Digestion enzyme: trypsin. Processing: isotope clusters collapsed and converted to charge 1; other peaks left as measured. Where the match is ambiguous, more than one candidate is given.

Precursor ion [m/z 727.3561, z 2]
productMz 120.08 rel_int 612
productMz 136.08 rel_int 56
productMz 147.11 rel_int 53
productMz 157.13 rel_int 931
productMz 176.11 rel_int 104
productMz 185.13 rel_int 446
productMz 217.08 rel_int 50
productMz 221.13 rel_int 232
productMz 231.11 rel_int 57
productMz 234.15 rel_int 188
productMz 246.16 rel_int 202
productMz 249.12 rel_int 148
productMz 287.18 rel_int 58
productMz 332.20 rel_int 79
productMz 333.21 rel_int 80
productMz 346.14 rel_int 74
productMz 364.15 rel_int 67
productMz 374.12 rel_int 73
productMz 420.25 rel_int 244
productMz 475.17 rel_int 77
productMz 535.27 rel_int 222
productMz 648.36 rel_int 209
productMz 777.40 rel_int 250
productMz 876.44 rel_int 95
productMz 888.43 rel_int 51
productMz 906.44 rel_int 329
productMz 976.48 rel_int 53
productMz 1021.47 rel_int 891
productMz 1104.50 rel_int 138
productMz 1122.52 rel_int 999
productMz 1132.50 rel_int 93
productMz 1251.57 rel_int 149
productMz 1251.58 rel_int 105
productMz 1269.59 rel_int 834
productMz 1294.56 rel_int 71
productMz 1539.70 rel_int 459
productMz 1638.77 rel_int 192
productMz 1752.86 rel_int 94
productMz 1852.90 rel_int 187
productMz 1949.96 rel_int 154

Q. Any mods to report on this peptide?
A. None.

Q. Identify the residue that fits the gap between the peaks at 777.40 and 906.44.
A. The peaks are 129.04 apart, matching glutamate (E) with residue mass 129.04.

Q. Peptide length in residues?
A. Peptide length = 13 residues.

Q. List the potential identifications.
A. AIFTDEELDSVSK, probability 99%

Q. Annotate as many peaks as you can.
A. y10+ at 1122.52 | a2+ at 157.13 | y9+ at 1021.47 | y11+ at 1269.59 | imm(F) at 120.08 | b2+ at 185.13 | y8+ at 906.44 | y7+ at 777.40 | y4+ at 420.25 | internal-FT-CO at 221.13 | y5+ at 535.27 | y6+ at 648.36 | y2+ at 234.15 | internal-FT at 249.12 | y10-H2O+ at 1104.50 | y11-H2O+ at 1251.58 | y3+ at 333.21 | b3+ at 332.20 | internal-TDEE at 475.17 | internal-DEE at 374.12 | internal-FTD at 364.15 | internal-FT-H2O at 231.11 | y1+ at 147.11 | y8-H2O+ at 888.43 | internal-TD at 217.08

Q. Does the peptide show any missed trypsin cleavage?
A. Count: 0.

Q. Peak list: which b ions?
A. b2 and b3.

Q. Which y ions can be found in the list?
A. y1, y2, y3, y4, y5, y6, y7, y8, y9, y10 and y11.